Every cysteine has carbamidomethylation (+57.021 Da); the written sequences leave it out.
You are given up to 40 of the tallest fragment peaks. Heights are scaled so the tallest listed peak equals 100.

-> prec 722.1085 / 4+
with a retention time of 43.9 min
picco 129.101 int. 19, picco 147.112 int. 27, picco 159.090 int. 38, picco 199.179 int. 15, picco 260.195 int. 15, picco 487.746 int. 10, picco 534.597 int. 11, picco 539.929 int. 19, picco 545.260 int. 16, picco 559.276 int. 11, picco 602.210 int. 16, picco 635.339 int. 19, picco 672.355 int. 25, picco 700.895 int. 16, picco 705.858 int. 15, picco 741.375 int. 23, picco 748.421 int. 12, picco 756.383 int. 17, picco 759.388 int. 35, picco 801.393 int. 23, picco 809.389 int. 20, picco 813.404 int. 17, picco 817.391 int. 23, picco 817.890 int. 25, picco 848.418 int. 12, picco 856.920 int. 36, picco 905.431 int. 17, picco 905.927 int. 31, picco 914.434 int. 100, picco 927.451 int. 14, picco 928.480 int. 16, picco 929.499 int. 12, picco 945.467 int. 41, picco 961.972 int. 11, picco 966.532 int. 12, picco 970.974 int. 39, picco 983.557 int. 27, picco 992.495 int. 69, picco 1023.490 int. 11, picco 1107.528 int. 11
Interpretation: KAEETISWLDSNTTASKEEFDDKLK
P(correct): 99%
Next best: none close
PTMs: none
Elemental formula: C125H197N31O47
Calculated monoisotopic mass: 2884.3978 Da
Precursor neutral mass: 2884.405 Da
Marked peaks: y1-H2O 129.101; y1 147.112; immonium W 159.090; y2 260.195; b5 559.276; b6 672.355; y12++ 705.858; b7-H2O 741.375; y13++ 756.383; b7 759.388; y14++ 813.404; y15++ 856.920; y16-H2O++ 905.431; y16-NH3++ 905.927; y16++ 914.434; b8-H2O 927.451; b8 945.467; y17-H2O++ 961.972; y17++ 970.974; y8 1023.490; y19++ 1107.528

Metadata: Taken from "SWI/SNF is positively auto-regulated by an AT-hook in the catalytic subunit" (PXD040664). Species: Saccharomyces cerevisiae. Sample details: material: purified SWI/SNF complex bound to nucleosomes; treatment: BS3 crosslinking; dose: 115 uM BS3; time: 2 h crosslinking. Proteins were proteolysed with trypsin. Data were collected with HCD fragmentation on LTQ Orbitrap Elite.